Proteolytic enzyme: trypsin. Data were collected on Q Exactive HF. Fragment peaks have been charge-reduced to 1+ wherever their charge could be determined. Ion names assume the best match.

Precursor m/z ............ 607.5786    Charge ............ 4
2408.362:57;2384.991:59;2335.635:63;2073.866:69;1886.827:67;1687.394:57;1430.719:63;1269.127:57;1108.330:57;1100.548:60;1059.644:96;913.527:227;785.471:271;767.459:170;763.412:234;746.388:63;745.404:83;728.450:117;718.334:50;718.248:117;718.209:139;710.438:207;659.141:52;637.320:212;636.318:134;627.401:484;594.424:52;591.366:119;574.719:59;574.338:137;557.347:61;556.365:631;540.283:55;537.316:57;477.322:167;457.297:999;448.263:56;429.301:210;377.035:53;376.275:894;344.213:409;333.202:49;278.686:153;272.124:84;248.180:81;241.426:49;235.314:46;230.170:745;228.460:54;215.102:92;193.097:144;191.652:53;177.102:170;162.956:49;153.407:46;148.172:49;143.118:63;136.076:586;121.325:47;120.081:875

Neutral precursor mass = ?
Take the m/z, subtract 1.00728, multiply what remains by 4, and you get 2426.285 Da.

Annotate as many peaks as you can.
376.275 = y1, 477.322 = y2, 591.366 = y3, 763.412 = y5, 344.213 = b1, 457.297 = b2, 556.365 = b3, 627.401 = b4, 728.450 = b5, 785.471 = b6, 913.527 = b8, 574.338 = y3-NH3, 745.404 = y5-H2O, 746.388 = y5-NH3, 540.283 = y8-NH3²⁺, 710.438 = b5-H2O, 767.459 = b6-H2O, 429.301 = a2, 215.102 = int VD, 272.124 = int VDG, 120.081 = F immonium, 136.076 = Y immonium, 230.170 = cleaved tag

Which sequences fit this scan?
#1 (tmt)-NIVATGAGFVDGLGYGDNTK(tmt) (confidence 99%)